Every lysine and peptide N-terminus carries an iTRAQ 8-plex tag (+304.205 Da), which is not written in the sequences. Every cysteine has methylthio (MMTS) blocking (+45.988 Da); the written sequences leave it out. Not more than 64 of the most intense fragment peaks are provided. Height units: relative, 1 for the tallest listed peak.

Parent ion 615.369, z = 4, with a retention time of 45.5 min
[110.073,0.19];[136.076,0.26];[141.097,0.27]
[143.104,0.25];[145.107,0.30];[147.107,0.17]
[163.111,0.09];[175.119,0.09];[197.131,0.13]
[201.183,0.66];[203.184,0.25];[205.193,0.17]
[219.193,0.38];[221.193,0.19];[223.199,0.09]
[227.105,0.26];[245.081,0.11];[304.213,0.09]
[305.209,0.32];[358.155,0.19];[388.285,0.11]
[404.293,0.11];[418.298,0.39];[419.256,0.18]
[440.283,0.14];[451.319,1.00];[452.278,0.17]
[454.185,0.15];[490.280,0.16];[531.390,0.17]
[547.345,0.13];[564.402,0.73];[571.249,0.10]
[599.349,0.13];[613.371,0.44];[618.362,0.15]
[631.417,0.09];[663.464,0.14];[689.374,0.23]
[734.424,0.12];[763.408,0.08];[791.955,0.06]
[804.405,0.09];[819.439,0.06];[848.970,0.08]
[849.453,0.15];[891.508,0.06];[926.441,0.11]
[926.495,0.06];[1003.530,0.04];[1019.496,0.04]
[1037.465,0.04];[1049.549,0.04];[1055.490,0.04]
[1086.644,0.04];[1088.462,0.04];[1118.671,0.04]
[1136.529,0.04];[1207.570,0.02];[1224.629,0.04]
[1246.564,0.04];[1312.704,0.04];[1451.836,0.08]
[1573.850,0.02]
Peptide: ILM[+15.9949]DKPEMNVVLK 0.99
PTMs: oxidation on M3; Calculated monoisotopic mass: 2457.4467 Da; Matched intensity: 29%; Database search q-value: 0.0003; Protein match: Puromycin-sensitive aminopeptidase (NPEPPS, P55786); Location: 559-571; Precursor neutral mass: 2457.447 Da; Stretches of unproven order: M3-K5, P6-E7
Peak assignments:
451.32,y1
564.40,y2
613.37,b5++
418.30,b1
531.39,b2
663.46,y3
848.97,b9++
1451.84,b7
791.96,b8++
1118.67,y7-H2O

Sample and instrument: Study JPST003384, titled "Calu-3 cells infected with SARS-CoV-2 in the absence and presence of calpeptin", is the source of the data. In terms of species, the sample is from Homo sapiens. Sample details: strain: Calu-3; material: cells. Proteolysis was carried out with trypsin. Spectrometer: TripleTOF 5600.